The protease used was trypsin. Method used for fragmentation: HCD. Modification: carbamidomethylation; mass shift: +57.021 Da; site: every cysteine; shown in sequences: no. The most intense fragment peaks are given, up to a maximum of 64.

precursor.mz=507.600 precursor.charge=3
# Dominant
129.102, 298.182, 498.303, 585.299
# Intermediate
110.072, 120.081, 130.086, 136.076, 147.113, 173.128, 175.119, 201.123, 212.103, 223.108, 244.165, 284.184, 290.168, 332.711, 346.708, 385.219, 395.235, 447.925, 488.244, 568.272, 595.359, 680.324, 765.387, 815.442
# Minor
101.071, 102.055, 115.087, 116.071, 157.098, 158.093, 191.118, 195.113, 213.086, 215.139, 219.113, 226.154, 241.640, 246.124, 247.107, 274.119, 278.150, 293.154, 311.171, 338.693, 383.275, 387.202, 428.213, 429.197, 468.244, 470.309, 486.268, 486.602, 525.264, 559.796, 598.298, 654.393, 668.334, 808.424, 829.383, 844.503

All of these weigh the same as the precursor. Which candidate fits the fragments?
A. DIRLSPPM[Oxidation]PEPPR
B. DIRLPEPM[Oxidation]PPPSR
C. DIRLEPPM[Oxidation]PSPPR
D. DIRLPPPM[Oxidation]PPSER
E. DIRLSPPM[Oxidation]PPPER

D, DIRLPPPM[Oxidation]PPSER.

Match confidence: 0.99
Peak labels:
175.119  y1
488.244  y4
585.299  y5
293.154  y5 2+
829.383  y7
385.219  b3
498.303  b4
595.359  b5
298.182  b5 2+
346.708  b6 2+
395.235  b7 2+
158.093  y1-NH3
568.272  y5-NH3
668.334  y6-CH4SO
765.387  y7-CH4SO
201.123  a2
470.309  a4
486.268  prec-CH4SO 3+
195.113  internal-PP
383.275  internal-IRL
102.055  immonium E
486.602  prec-CH4SO 3+ isotope